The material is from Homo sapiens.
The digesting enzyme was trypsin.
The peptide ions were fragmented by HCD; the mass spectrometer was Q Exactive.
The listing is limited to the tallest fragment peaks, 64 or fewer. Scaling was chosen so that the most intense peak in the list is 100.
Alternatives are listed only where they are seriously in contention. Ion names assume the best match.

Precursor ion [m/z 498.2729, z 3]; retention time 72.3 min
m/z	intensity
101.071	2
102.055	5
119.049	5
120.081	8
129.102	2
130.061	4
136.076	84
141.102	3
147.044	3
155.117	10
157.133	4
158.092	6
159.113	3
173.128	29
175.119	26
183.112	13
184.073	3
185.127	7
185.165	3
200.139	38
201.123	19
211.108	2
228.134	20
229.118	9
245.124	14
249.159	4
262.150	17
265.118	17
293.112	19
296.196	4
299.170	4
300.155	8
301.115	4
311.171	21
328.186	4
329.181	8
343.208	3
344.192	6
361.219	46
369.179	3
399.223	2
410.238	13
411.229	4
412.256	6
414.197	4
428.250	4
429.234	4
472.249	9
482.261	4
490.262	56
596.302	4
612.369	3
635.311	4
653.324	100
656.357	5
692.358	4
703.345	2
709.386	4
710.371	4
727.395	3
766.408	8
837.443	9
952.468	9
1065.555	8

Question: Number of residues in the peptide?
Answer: Residue count: 13.

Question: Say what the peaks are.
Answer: 102.055: imm. E | 136.076: imm. Y | 157.133: int. AI-CO | 158.092: y1-NH3 | 173.128: int. TV-CO | 175.119: y1 | 183.112: int. TV-H2O | 185.127: int. AI | 200.139: a2 | 201.123: int. TV | 211.108: b2-NH3 | 228.134: b2 | 229.118: int. LD | 245.124: y2-NH3 | 262.150: y2 | 265.118: int. YE-CO | 293.112: int. YE | 300.155: int. LDA | 311.171: b3-H2O | 328.186: int. VLD | 329.181: b3 | 343.208: y3-H2O | 344.192: y3-NH3 | 361.219: y3 | 399.223: int. VLDA | 410.238: b4-H2O | 428.250: b4 | 429.234: int. TVLD | 472.249: y4-H2O | 490.262: y4 | 635.311: y5-H2O | 653.324: y5 | 656.357: b6 | 709.386: b7-H2O | 710.371: b7-NH3 | 727.395: b7 | 766.408: y6 | 837.443: y7 | 952.468: y8 | 1065.555: y9

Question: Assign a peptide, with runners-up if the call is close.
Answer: NLTVLDAIYEVSR
Confidence: 99%